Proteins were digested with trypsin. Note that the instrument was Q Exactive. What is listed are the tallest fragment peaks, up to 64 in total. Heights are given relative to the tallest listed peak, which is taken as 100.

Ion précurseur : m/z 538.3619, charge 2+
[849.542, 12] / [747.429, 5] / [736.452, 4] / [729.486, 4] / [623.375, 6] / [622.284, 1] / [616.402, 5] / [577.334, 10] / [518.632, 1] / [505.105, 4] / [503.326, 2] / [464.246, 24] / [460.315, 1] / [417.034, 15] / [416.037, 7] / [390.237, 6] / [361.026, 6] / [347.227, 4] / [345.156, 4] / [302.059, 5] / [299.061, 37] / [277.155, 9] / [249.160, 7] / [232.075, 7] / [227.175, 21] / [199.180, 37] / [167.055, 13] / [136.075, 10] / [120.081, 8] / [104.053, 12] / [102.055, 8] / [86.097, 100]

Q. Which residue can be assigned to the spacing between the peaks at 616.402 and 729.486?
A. Gap: 113.084 | Match: leucine or isoleucine (L/I) | Residue mass: 113.084

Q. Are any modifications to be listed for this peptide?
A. No.

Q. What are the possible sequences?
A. LILLYILSK (almost certain, 99%)

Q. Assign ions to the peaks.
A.
  86.097 imm(L/I)
  199.180 a2
  227.175 b2
  849.542 y7
  136.075 imm(Y)
  277.155 int(LY)
  249.160 int(LY-CO)
  623.375 y5
  390.237 int(LLY)
  616.402 b5
  347.227 y3
  729.486 b6
  736.452 y6
  460.315 y4